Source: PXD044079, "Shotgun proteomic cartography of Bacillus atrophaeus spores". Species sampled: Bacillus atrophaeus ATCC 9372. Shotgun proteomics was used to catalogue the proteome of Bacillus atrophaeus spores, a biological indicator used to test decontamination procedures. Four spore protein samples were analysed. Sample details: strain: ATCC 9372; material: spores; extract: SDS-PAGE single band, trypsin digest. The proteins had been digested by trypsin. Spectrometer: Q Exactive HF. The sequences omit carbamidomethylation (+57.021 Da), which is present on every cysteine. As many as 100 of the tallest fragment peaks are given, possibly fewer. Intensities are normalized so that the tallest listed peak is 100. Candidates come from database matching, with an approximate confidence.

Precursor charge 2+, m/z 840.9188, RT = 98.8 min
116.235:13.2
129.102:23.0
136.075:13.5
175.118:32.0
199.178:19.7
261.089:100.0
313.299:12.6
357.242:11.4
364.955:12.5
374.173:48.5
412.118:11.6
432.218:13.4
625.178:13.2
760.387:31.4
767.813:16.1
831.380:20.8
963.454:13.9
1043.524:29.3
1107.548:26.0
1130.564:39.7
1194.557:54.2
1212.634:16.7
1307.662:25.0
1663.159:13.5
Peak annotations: {"175.118": "y1 +R", "432.218": "y4 +GEA", "760.387": "y7 +NTL", "1107.548": "y10 +SM[Oxidation]L", "1194.557": "y11 +S", "1307.662": "y12 +L", "261.089": "b2 +ME", "374.173": "b3 +I"}
Candidate: MEILSSM[Oxidation]LNTLGEAR [high]
Chemical formula: C69H121N19O25S2 | Backbone bonds with an ion: 7 of 14 | Protein: Polyribonucleotide nucleotidyltransferase (pnp, A0ABM5LWP3) | Location: 532-546 | Protein's organism: Bacillus atrophaeus | Precursor neutral mass: 1679.823 Da | Stretches of unproven order: M1-E2, S6-L8, N9-L11, G12-A14